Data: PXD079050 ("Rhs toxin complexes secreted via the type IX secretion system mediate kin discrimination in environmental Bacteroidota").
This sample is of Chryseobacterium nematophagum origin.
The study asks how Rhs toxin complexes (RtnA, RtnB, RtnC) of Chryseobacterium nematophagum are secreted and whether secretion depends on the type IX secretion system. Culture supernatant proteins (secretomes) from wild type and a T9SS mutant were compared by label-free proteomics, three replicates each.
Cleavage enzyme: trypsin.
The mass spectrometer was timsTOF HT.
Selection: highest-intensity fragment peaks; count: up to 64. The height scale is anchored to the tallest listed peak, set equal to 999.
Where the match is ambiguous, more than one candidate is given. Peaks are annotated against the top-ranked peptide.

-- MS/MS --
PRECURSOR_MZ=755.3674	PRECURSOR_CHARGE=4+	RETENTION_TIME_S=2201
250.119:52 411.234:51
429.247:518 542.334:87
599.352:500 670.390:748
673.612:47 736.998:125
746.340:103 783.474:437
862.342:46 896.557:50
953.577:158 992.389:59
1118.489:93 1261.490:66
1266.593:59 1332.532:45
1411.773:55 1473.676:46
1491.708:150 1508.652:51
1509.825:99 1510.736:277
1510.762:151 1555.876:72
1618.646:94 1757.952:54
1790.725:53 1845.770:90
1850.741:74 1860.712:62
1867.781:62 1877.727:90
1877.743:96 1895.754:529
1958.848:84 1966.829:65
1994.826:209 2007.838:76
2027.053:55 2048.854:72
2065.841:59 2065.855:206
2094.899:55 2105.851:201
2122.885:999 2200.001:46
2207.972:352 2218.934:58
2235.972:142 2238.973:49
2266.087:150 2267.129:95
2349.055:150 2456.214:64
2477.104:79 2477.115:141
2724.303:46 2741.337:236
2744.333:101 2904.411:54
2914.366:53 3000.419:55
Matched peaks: 429.247 -> y4 | 542.334 -> y5 | 599.352 -> y6 | 670.390 -> y7 | 783.474 -> y8 | 896.557 -> y9 | 953.577 -> y10 | 1555.876 -> y16 | 1757.952 -> y18 | 2027.053 -> y21 | 2456.214 -> y24 | 2741.337 -> y27 | 2904.411 -> y28 | 992.389 -> b8 | 1261.490 -> b11 | 1332.532 -> b12 | 1895.754 -> b17 | 1994.826 -> b18 | 2065.855 -> b19 | 2122.885 -> b20 | 2235.972 -> b21 | 1118.489 -> b21^2+ | 2349.055 -> b22 | 2477.104 -> b24 | 411.234 -> y4-H2O | 2724.303 -> y27-NH3 | 1877.743 -> b17-H2O | 2048.854 -> b19-NH3 | 2105.851 -> b20-NH3 | 2218.934 -> b21-NH3 | 250.119 -> a2 | 1966.829 -> a18 | 2094.899 -> a20 | 2207.972 -> a21
Interpretation: NYGNNHYEGPDAMHGTHVAGIIAGLPQGK
Certainty: 99%
Other possibilities: -
Mods: none
Elemental formula: C131H196N40O41S
Calculated monoisotopic mass: 3017.4202 Da
Precursor mass error: +6.7 ppm
Cleavages seen: 16 of 28
Neutral mass: 3017.440 Da
Residues whose order the peaks leave open: G3-N5, H6-E8, G9-D11, H14-H17, P26-K29